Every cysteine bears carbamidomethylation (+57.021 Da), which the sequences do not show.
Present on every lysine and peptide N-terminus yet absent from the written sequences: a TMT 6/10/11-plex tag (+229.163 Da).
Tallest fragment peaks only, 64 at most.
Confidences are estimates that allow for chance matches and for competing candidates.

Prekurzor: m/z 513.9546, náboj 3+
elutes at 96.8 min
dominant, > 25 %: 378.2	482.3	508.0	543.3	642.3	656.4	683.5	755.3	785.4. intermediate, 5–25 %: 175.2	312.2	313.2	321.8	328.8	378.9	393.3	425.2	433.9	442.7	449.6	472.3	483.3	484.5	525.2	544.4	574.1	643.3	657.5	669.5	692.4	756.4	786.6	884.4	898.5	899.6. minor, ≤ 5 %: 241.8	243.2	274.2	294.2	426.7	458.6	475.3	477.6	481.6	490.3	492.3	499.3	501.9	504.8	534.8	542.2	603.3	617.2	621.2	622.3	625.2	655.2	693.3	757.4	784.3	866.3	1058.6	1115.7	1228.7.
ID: LEALELCGIHR
Confidence: 99%
Modified residues: only the fixed ones | Chemical formula: C64[13C]4H115N18[15N]O19S | Calculated monoisotopic mass: 1538.8442 Da | Error: -1.4 ppm | Matched intensity: 87% | Protein: Uncharacterized protein (PAPYR_3497, A0ABQ8UMQ0) | Residues: 297-307
Peak annotations: 175.2 (y(1)); 312.2 (y(2)); 425.2 (y(3)); 482.3 (y(4)); 241.8 (y(4)^2+); 642.3 (y(5)); 321.8 (y(5)^2+); 755.3 (y(6)); 378.2 (y(6)^2+); 884.4 (y(7)); 442.7 (y(7)^2+); 499.3 (y(8)^2+); 534.8 (y(9)^2+); 472.3 (b(2)); 543.3 (b(3)); 656.4 (b(4)); 785.4 (b(5)); 393.3 (b(5)^2+); 898.5 (b(6)); 449.6 (b(6)^2+); 1058.6 (b(7)); 1115.7 (b(8)); 1228.7 (b(9)); 683.5 (b(10)^2+); 294.2 (y(2)-H2O); 433.9 (y(7)-H2O^2+); 490.3 (y(8)-H2O^2+); 508.0 (p-H2O^3+); 483.3 (y(4) 13C); 544.4 (b(3) 13C); 643.3 (y(5) 13C); 657.5 (b(4) 13C); 756.4 (y(6) 13C); 786.6 (b(5) 13C); 899.6 (b(6) 13C)

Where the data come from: Species: Paratrimastix pyriformis. The enzyme used for digestion was trypsin. Fragmentation was carried out by CID, with Orbitrap Fusion as the instrument. Fragment tolerance: 0.5 m/z.